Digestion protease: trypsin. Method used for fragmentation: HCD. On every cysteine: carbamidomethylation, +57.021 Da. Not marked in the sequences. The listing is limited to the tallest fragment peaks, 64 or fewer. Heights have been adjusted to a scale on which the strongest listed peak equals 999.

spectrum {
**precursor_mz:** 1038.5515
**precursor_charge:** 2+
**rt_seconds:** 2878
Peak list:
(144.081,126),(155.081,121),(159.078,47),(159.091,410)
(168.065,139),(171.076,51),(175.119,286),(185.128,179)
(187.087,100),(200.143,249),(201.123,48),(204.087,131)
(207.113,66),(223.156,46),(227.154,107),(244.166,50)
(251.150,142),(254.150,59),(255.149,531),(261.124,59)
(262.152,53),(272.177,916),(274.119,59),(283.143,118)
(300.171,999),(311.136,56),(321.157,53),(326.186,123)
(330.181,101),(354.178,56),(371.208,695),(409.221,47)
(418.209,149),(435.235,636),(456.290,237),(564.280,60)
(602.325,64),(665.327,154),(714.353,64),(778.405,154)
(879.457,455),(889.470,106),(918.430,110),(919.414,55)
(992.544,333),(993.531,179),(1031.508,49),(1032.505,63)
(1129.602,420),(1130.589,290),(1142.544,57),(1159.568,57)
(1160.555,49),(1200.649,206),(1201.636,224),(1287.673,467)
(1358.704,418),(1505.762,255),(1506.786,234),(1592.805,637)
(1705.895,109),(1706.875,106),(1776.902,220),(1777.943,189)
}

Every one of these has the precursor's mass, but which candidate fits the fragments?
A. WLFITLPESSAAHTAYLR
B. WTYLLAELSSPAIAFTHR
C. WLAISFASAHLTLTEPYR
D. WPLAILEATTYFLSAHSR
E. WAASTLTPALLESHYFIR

The answer is C.

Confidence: very strong
Assigned peaks:
175.119,y(1)
435.235,y(3)
564.280,y(4)
665.327,y(5)
778.405,y(6)
879.457,y(7)
992.544,y(8)
1129.602,y(9)
1200.649,y(10)
1287.673,y(11)
1358.704,y(12)
1505.762,y(13)
1592.805,y(14)
1705.895,y(15)
300.171,b(2)
371.208,b(3)
321.157,y(2)-NH3
418.209,y(3)-NH3
272.177,a(2)
159.078,internal-AS
185.128,internal-LA
201.123,internal-IS
223.156,internal-HL-CO
251.150,internal-HL
261.124,internal-PY
409.221,internal-SAHL
159.091,imm. W